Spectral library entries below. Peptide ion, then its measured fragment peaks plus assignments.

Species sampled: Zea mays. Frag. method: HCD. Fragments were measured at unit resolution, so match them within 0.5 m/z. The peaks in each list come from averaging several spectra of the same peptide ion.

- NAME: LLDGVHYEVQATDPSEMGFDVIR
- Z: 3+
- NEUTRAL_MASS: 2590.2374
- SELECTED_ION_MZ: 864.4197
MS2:
129.2/24, 136.0/14 <imm. Y>, 147.2/13, 157.1/17 <y(1)-H2O>, 173.1/13
175.1/23 <y(1)>, 185.1/22, 187.2/13, 199.2/26 <a(2)>, 201.2/15
213.2/17, 227.2/17 <b(2)>, 228.1/12, 229.2/15, 288.2/13 <y(2)>
314.2/15 <a(3)>, 326.2/13, 387.3/29 <y(3)>, 485.6/12, 486.4/13
502.4/13 <y(4)>, 517.7/12, 575.9/45 <y(10)²⁺>, 588.4/15, 613.5/14 <b(11)²⁺>
635.5/18 <b(6)>, 649.4/13 <y(5)>, 706.5/51 <y(6)>, 707.5/20 <y(6) isotope>, 729.7/16
730.5/16, 742.9/34, 743.6/30, 800.5/15, 837.5/41 <y(7)>
838.5/19 <y(7) isotope>, 839.3/13, 927.6/26 <b(8)>, 928.6/19 <b(8) isotope>, 944.4/13
966.6/26 <y(8)>, 967.5/13 <y(8) isotope>, 970.6/28, 998.7/12 <a(9)>, 1012.6/12
1026.6/43 <b(9)>, 1027.6/19 <b(9) isotope>, 1034.6/58, 1035.6/26, 1053.5/45 <y(9)>
1054.6/18 <y(9) isotope>, 1132.6/16 <y(10)-H2O>, 1133.6/17 <y(10)-NH3>, 1150.6/100 <y(10)>, 1151.6/55 <y(10) isotope>
1154.7/19 <b(10)>, 1225.8/14 <b(11)>, 1265.7/24 <y(11)>, 1266.6/15 <y(11) isotope>, 1394.9/13
1441.8/24 <b(13)>, 1442.8/16 <b(13) isotope>, 1458.8/21, 1459.8/14
Assignment confidence: 0.99

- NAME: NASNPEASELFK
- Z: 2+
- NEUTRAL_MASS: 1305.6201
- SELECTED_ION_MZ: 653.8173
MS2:
129.5/6, 141.2/14, 147.2/8 <y(1)>, 158.2/50 <a(2)>, 169.1/10 <b(2)-NH3>
175.2/5, 183.2/6, 185.2/5, 186.1/49 <b(2)>, 199.2/5
227.2/10, 238.2/9, 253.1/17, 255.2/20 <b(3)-H2O>, 256.1/6
273.2/7 <b(3)>, 283.1/5, 294.3/10 <y(2)>, 298.2/10, 324.2/21
325.2/6, 333.4/5, 359.3/6 <a(4)>, 369.2/9 <b(4)-H2O>, 407.4/8 <y(3)>
415.6/5, 423.3/8, 439.3/11, 440.4/7, 461.0/36 <y(8)²⁺>
494.4/6, 501.0/5, 514.3/9, 536.4/7 <y(4)>, 537.3/7
554.4/6, 576.4/8, 599.4/6, 609.4/5, 623.5/14 <y(5)>
627.4/10, 637.4/8, 648.4/6, 665.4/29, 666.4/12
694.5/21 <y(6)>, 695.5/6 <y(6) isotope>, 766.5/16, 767.5/9, 774.5/5
823.5/11 <y(7)>, 875.6/11, 876.6/8, 879.6/26, 880.5/16
920.6/100 <y(8)>, 921.6/30 <y(8) isotope>, 978.6/15, 979.6/12, 1034.6/19 <y(9)>
1035.6/8 <y(9) isotope>, 1121.6/28 <y(10)>, 1122.6/10 <y(10) isotope>, 1202.7/5
Assignment confidence: 0.99